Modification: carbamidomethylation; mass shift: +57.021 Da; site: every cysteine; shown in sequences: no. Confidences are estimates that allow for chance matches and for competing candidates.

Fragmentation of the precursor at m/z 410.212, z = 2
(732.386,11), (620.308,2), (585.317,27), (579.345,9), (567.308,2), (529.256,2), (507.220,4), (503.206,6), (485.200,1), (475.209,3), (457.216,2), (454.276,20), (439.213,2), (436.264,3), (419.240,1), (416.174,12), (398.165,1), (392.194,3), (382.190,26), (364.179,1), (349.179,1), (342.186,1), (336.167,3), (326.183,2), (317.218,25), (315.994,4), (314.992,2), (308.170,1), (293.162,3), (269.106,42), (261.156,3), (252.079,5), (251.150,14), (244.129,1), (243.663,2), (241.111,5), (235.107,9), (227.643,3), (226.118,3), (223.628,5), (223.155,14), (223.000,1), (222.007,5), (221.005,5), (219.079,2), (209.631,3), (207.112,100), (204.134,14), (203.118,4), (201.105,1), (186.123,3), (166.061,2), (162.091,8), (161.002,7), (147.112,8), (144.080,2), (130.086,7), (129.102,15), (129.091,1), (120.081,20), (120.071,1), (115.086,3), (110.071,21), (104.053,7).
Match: SFMHIGK
Reliability: high
Molecular formula: C37H58N10O9S
Bonds covered: 6 of 6
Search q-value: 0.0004
Precursor neutral mass: 818.409 Da
Stretches of unproven order: none
Interpreted peaks: 104.05 = immonium M | 110.07 = immonium H | 120.08 = immonium F | 129.10 = y1-H2O | 130.09 = y1-NH3 | 147.11 = y1 | 186.12 = y2-H2O | 204.13 = y2 | 207.11 = a2 | 223.16 = internal HI-CO | 227.64 = y4++ | 235.11 = b2 | 241.11 = internal MH-CO | 251.15 = internal HI | 269.11 = internal MH | 293.16 = y5++ | 308.17 = internal HIG | 317.22 = y3 | 382.19 = internal MHI | 416.17 = internal FMH | 436.26 = y4-H2O | 439.21 = internal MHIG | 454.28 = y4 | 475.21 = a4 | 485.20 = b4-H2O | 503.21 = b4 | 529.26 = internal FMHI | 585.32 = y5 | 732.39 = y6

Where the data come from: Digest: trypsin. What were the spectra measured on? Orbitrap Fusion Lumos.